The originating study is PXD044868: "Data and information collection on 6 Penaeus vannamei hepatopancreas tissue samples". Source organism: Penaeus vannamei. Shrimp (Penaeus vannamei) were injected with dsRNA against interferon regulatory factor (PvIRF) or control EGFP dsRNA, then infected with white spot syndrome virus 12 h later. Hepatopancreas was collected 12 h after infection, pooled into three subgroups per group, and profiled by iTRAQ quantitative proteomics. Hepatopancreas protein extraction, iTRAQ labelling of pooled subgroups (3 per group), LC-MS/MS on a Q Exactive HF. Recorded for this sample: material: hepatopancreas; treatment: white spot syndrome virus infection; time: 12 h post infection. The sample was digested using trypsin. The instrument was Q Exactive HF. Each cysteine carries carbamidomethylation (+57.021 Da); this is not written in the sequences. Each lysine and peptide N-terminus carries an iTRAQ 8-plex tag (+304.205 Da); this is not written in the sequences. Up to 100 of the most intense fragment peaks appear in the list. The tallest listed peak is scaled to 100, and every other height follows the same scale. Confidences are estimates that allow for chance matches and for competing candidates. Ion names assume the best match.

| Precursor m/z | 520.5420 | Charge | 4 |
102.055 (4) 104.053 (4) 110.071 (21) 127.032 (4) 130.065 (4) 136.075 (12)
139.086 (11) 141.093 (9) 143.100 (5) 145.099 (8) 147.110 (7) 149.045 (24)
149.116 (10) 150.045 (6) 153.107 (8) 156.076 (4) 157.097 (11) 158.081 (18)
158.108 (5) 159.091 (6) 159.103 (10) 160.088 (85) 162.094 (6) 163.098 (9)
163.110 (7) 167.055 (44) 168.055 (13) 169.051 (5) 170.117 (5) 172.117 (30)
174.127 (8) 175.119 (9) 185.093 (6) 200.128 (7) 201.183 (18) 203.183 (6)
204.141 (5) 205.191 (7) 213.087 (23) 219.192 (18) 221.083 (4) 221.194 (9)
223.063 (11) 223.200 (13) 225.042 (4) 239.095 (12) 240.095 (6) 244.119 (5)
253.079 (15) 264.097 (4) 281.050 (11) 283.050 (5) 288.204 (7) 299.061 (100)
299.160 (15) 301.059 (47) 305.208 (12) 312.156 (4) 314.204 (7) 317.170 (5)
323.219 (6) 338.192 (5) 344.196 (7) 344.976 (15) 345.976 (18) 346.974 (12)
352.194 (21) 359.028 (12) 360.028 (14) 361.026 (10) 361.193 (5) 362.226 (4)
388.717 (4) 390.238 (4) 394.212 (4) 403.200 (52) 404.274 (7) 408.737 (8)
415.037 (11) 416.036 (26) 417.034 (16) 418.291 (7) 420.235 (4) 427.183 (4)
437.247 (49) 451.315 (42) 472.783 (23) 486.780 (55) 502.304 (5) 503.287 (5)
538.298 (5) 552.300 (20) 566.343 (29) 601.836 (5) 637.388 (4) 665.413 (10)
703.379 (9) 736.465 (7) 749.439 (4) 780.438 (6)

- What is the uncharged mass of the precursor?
  The calculation (m/z − 1.00728) × 4 returns 2078.139 Da.

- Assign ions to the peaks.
  y1 +K (451.315), y2 +D (566.343), y3 +V (665.413), y4 +D (780.438), b4 (703.379), b4 2+ (352.194), b5 2+ +I (408.737), b6 2+ +G (437.247), b7 2+ +V (486.780), b8 2+ +M (552.300), b9 2+ +V (601.836), VPD internal (312.156), PDVD internal (427.183), Imm-M (104.053), Imm-H (110.071)

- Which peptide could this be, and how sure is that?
  GFGHIGVMVPDVDK
Match probability: 0.99

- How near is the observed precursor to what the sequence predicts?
  The deviation from the calculated m/z of 520.5434 is -2.6 ppm.

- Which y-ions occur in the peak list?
  y1, y2, y3 and y4.

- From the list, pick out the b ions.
  b4, b5, b6, b7, b8 and b9.

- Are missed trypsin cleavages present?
  No site was missed.